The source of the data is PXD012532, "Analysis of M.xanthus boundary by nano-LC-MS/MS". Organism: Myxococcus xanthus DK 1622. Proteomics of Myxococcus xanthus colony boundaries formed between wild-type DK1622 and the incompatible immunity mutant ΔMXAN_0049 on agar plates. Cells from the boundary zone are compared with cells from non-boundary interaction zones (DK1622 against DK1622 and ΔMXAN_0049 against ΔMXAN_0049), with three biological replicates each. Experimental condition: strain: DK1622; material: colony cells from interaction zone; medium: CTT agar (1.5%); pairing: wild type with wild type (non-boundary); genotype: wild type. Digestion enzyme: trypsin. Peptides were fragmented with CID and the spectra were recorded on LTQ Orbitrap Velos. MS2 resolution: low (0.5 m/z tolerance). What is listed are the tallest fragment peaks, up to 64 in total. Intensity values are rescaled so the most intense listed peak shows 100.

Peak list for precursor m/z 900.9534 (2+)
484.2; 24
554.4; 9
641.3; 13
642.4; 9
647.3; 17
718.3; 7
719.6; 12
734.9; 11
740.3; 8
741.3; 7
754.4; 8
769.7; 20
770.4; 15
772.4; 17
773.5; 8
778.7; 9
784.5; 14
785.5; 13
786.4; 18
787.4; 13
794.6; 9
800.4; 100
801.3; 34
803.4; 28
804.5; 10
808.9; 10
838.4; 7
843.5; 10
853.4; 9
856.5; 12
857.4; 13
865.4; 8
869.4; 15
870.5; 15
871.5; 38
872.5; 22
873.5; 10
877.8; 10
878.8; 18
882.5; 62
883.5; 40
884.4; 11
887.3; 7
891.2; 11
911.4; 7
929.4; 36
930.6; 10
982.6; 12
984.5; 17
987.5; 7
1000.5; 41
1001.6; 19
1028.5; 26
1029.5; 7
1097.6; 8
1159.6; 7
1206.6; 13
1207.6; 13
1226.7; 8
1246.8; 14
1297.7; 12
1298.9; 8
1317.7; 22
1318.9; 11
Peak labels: 484.2: y4; 647.3: y5; 784.5: y6; 871.5: y7; 984.5: y8; 1097.6: y9; 1226.7: y10; 1297.7: y11; 1317.7: b12; 853.4: y7-H2O; 872.5: y7 isotope; 1298.9: y11 isotope; 1318.9: b12 isotope
Best candidate: FDAGIAEIISHYPPDR (90%); alternatively LDLVLSMVEPPEGESGK with an M+1 precursor (5%)
The evidence is split between these peptides.
Precursor error: +4.4 ppm | Intensity explained: 20% | Cleavages seen: 8 of 15 | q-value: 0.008 | Source protein: NADH dehydrogenase I, E subunit (MXAN_1086, Q1DDC7) | Protein positions: 14-29 | Organism: Myxococcus xanthus | Neutral mass: 1799.892 Da | Residues the ladder does not order: F1-I5, P13-R16